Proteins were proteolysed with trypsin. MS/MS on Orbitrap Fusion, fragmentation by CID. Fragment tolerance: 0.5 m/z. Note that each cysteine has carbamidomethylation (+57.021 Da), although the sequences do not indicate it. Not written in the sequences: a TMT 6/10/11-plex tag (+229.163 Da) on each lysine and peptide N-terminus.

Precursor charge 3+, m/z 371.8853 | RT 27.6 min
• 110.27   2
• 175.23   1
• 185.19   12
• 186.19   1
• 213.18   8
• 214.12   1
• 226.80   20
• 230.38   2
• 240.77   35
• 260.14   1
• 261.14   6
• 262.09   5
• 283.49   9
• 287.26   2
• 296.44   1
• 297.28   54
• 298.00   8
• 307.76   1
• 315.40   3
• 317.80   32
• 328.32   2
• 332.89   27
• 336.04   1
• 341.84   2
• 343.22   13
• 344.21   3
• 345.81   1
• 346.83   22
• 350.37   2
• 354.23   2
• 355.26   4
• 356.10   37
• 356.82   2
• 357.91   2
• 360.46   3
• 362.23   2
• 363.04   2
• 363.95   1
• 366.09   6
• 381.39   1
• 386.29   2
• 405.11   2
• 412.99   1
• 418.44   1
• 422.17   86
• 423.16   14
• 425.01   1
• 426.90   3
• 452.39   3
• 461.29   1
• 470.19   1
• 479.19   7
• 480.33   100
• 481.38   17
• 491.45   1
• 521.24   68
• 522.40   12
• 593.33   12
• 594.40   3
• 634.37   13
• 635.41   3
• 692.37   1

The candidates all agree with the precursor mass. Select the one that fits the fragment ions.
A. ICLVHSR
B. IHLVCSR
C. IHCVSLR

Best fit: B
Matches (b and y ions) = 6 for A, 17 for B and 8 for C.

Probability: 99%
Identified fragments: 422.17 = y3, 521.24 = y4, 261.14 = y4++, 634.37 = y5, 317.80 = y5++, 386.29 = y6++, 343.22 = b1, 480.33 = b2, 240.77 = b2++, 593.33 = b3, 297.28 = b3++, 346.83 = b4++, 426.90 = b5++, 452.39 = a2, 423.16 = y3 M+1, 481.38 = b2 M+1, 522.40 = y4 M+1, 594.40 = b3 M+1, 635.41 = y5 M+1